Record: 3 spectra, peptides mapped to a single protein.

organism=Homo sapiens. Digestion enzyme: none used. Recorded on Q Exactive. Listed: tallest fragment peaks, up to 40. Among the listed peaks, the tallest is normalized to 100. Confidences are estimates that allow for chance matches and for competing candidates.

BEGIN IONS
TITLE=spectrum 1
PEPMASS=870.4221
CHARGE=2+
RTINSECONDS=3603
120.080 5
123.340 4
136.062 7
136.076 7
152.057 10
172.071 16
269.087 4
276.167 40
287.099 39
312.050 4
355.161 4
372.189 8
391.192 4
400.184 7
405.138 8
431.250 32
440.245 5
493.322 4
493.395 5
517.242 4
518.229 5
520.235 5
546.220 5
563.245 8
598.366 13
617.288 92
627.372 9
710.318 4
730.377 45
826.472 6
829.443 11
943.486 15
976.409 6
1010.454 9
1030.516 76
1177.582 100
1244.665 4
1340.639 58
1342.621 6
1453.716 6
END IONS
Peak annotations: 1177.582 y10, 617.288 y5, 1030.516 y9, 1340.639 y11, 730.377 y6, 276.167 y2, 287.099 b3, 172.071 b2, 943.486 y8, 829.443 y7, 1010.454 b9, 563.245 b5, 372.189 a4, 400.184 b4, 136.076 imm(Y), 1453.716 y12, 120.080 imm(F), 520.235 y4, 546.220 b5-NH3, 269.087 b3-H2O, 391.192 y3, 710.318 b6
Assignment: NGDLYFSNVLPEDTR (confidence 0.99)

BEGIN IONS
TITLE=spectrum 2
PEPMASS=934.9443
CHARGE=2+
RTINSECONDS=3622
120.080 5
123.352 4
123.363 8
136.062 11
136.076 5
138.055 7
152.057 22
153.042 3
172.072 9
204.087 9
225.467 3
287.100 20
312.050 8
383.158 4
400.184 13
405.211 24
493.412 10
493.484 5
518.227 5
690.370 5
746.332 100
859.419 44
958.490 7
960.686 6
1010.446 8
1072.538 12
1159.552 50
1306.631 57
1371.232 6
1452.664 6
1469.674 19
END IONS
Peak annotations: 746.332 y6, 1306.631 y11, 1159.552 y10, 859.419 y7, 405.211 y3, 287.100 b3, 1469.674 y12, 400.184 b4, 1072.538 y9, 172.072 b2, 1010.446 b9, 958.490 y8, 1452.664 y12-NH3, 120.080 imm(F), 136.076 imm(Y), 383.158 b4-NH3
Assignment: NGDLYFSNVLPEDTRE (confidence 0.99)

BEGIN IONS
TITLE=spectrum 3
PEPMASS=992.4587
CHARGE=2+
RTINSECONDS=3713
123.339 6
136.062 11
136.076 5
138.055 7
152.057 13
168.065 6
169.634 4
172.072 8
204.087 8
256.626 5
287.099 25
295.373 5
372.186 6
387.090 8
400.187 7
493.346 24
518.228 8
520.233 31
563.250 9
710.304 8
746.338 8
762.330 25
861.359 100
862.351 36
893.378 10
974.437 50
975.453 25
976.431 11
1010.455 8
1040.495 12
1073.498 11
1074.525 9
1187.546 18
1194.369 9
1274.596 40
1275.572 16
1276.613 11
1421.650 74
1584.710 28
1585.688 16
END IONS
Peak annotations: 861.359 y7, 1421.650 y12, 974.437 y8, 1274.596 y11, 520.233 y4, 1584.710 y13, 287.099 b3, 1187.546 y10, 1073.498 y9, 893.378 b8-H2O, 563.250 b5, 172.072 b2, 1010.455 b9, 710.304 b6, 400.187 b4, 372.186 a4, 136.076 imm(Y)
Assignment: NGDLYFSNVLPEDTRED (confidence 0.99)

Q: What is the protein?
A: Neuronal cell adhesion molecule (NRCAM, Q92823).

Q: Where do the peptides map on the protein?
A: NGDLYFSNVLPEDTR (199-213), NGDLYFSNVLPEDTRE (199-214), NGDLYFSNVLPEDTRED (199-215).

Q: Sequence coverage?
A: The sequence coverage is 17 of 1304 residues, equal to 1%.